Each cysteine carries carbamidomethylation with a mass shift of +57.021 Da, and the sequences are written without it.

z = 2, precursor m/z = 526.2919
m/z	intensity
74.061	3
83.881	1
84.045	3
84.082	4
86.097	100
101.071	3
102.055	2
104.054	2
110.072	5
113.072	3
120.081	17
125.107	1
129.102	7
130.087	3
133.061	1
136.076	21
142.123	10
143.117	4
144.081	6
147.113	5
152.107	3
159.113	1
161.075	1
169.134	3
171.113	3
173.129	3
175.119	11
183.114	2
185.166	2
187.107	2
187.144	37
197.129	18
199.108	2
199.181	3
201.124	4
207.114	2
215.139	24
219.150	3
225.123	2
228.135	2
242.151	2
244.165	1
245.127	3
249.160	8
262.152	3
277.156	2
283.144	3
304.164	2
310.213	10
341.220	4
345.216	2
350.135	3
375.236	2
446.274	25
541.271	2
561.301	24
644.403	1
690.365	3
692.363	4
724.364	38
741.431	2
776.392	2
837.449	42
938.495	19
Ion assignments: immonium T = 74.061 | immonium L/I = 86.097 | immonium Y = 136.076 | int LS-CO = 173.129 | y1+ = 175.119 | int LS-H2O = 183.114 | a2+ = 187.144 | b2-H2O+ = 197.129 | int LS = 201.124 | b2+ = 215.139 | y2-NH3+ = 245.127 | int LY-CO = 249.160 | y2+ = 262.152 | int LY = 277.156 | b3-H2O+ = 310.213 | int YDA = 350.135 | y3+ = 375.236 | y4+ = 446.274 | y5+ = 561.301 | y6+ = 724.364 | y7+ = 837.449 | y8+ = 938.495
Call: ITLYDALSR (0.99)
Precursor error: -1.6 ppm; Explained intensity: 75%; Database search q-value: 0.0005; Source protein: ubiquitinyl hydrolase 1 (SMACR_08750, A0A8S9A009); Location: 880-888; Species: Sordaria macrospora; Neutral mass: 1050.569 Da; Residues the ladder does not order: none

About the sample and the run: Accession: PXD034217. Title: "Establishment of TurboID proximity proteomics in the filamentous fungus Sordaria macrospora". Sample organism: Sordaria macrospora. Mycelium ground in liquid nitrogen, lysed, SDS-denatured; biotinylated proteins enriched on Strep-Tactin Sepharose, short SDS-PAGE, in-gel trypsin digest, C18 StageTips; nanoLC C18 50 cm, Q Exactive HF, HCD, label-free quantification (MaxQuant). Recorded for this sample: material: mycelium; medium: Sordaria Westergaard's medium with 50 nM biotin and 40 mg/L arginine; time: 4 days growth; treatment: biotin boost 10 µM, 30 min; extract: biotin affinity purification (Strep-Tactin). The protease here was trypsin. The measurements were made on Q Exactive HF. The software merged each recognised isotope cluster into one peak at charge 1.